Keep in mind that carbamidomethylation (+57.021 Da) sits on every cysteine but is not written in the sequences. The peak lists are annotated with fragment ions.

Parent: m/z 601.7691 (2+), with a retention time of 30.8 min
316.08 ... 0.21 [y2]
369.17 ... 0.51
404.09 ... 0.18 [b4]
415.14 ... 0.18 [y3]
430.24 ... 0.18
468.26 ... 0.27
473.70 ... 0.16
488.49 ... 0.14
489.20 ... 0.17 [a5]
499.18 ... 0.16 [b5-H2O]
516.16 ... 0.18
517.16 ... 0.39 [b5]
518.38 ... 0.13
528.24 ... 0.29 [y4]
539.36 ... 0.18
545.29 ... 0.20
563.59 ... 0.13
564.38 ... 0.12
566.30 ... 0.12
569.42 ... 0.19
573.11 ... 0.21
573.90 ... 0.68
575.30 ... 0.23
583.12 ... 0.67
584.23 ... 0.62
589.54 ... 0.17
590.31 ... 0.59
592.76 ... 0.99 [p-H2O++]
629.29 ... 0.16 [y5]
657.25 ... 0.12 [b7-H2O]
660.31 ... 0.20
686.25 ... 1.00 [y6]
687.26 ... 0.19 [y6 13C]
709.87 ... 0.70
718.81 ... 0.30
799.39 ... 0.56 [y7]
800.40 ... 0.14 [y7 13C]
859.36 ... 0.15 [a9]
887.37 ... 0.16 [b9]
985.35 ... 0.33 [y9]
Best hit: GCGEIGTLVHC (prob. 0.99)
Modified residues: only the fixed ones
Molecular formula: C48H79N15O17S2
Explained intensity: 44%
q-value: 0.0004
Cleavage: one end was not made by the enzyme
Order not shown by the fragments: G1-C2, G3-E4, H10-C11

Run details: Sample details: run type: standard; material: synthetic tryptic peptide pool. Fragmentation by CID; spectra measured on Orbitrap Fusion ETD. MS2 resolution: low (0.5 m/z tolerance). Material: synthetic peptides.